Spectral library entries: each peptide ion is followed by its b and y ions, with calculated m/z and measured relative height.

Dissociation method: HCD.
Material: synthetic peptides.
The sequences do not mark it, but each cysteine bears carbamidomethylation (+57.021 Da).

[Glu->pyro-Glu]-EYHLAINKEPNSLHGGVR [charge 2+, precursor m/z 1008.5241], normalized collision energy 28
<pre>
	175.119: 190 "y(1)"
	331.209: 50 "y(3)"
	388.230: 180 "y(4)"
	412.162: 610 "b(3)"
	525.246: 570 "b(4)"
	596.283: 970 "b(5)"
	654.344: 30 "y(12)++"
	709.367: 490 "b(6)"
	725.405: 50 "y(7)"
	746.405: 70 "y(14)++"
	802.947: 100 "y(15)++"
	823.410: 180 "b(7)"
	871.476: 200 "y(16)++"
	936.501: 1000 "y(9)"
	951.505: 180 "b(8)"
	1065.544: 520 "y(10)"
	1080.547: 360 "b(9)"
	1193.639: 340 "y(11)"
	1307.682: 730 "y(12)"
	1420.766: 300 "y(13)"
	1491.803: 390 "y(14)"
</pre>

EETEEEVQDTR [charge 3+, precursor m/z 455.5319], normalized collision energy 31
<pre>
	175.119: 129 "y(1)"
	259.092: 353 "b(2)"
	260.130: 71 "y(4)++"
	276.167: 259 "y(2)"
	309.664: 35 "y(5)++"
	360.140: 235 "b(3)"
	374.185: 35 "y(6)++"
	391.194: 541 "y(3)"
	489.183: 212 "b(4)"
	503.228: 106 "y(8)++"
	519.252: 1000 "y(4)"
	618.225: 118 "b(5)"
	618.321: 153 "y(5)"
	747.268: 94 "b(6)"
</pre>

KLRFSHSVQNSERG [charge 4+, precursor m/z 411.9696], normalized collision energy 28
<pre>
	224.611: 120 "y(4)++"
	232.140: 140 "y(2)"
	286.164: 120 "b(7)+++"
	319.187: 150 "b(8)+++"
	345.662: 120 "y(6)++"
	361.183: 480 "y(3)"
	361.873: 220 "b(9)+++"
	385.227: 350 "b(6)++"
	428.743: 880 "b(7)++"
	428.898: 50 "b(11)+++"
	448.215: 770 "y(4)"
	478.277: 750 "b(8)++"
	506.259: 80 "y(13)+++"
	542.307: 450 "b(9)++"
	562.258: 1000 "y(5)"
	599.328: 180 "b(10)++"
	690.317: 230 "y(6)"
</pre>

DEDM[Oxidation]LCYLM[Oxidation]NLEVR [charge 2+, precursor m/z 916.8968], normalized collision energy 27
<pre>
	175.119: 280 "y(1)"
	245.077: 70 "b(2)"
	274.187: 340 "y(2)"
	360.104: 330 "b(3)"
	403.230: 430 "y(3)"
	507.139: 550 "b(4)"
	516.314: 150 "y(4)"
	607.289: 40 "y(9)++"
	620.223: 260 "b(5)"
	630.357: 380 "y(5)"
	663.831: 50 "y(10)++"
	737.349: 70 "y(11)++"
	777.392: 560 "y(6)"
	780.254: 130 "b(6)"
	794.862: 40 "y(12)++"
	890.476: 570 "y(7)"
	943.317: 100 "b(7)"
	1053.540: 730 "y(8)"
	1056.401: 80 "b(8)"
	1203.437: 30 "b(9)"
	1213.570: 1000 "y(9)"
	1317.480: 10 "b(10)"
	1326.654: 320 "y(10)"
	1430.564: 50 "b(11)"
	1473.690: 10 "y(11)"
	1588.717: 10 "y(12)"
</pre>

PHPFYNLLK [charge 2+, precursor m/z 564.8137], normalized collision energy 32
<pre>
	147.113: 50 "y(1)"
	235.119: 1000 "b(2)"
	260.197: 30 "y(2)"
	373.281: 20 "y(3)"
	378.677: 20 "b(6)++"
	447.758: 40 "y(7)++"
	487.324: 50 "y(4)"
	516.287: 100 "y(8)++"
	650.387: 60 "y(5)"
	756.346: 50 "b(6)"
	797.456: 40 "y(6)"
	869.430: 50 "b(7)"
	894.508: 910 "y(7)"
</pre>

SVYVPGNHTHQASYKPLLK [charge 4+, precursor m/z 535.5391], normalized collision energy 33
<pre>
	147.113: 91 "y(1)"
	187.108: 247 "b(2)"
	260.197: 78 "y(2)"
	350.171: 117 "b(3)"
	470.334: 247 "y(4)"
	524.313: 39 "y(9)++"
	531.955: 26 "y(14)+++"
	564.306: 1000 "y(15)+++"
	592.843: 26 "y(10)++"
	597.328: 39 "y(16)+++"
	598.429: 26 "y(5)"
	643.367: 39 "y(11)++"
	711.896: 52 "y(12)++"
	717.357: 52 "b(7)"
	761.492: 39 "y(6)"
	768.918: 39 "y(13)++"
	797.428: 104 "y(14)++"
	845.955: 740 "y(15)++"
	848.524: 130 "y(7)"
	919.561: 117 "y(8)"
	1047.620: 39 "y(9)"
	1184.679: 39 "y(10)"
</pre>

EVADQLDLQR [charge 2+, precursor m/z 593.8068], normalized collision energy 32
<pre>
	175.119: 200 "y(1)"
	229.118: 230 "b(2)"
	300.155: 20 "b(3)"
	303.178: 160 "y(2)"
	386.719: 10 "y(6)++"
	415.182: 20 "b(4)"
	416.262: 410 "y(3)"
	531.289: 630 "y(4)"
	543.241: 40 "b(5)"
	644.373: 570 "y(5)"
	656.325: 10 "b(6)"
	772.431: 430 "y(6)"
	887.458: 490 "y(7)"
	958.495: 1000 "y(8)"
	1057.564: 10 "y(9)"
</pre>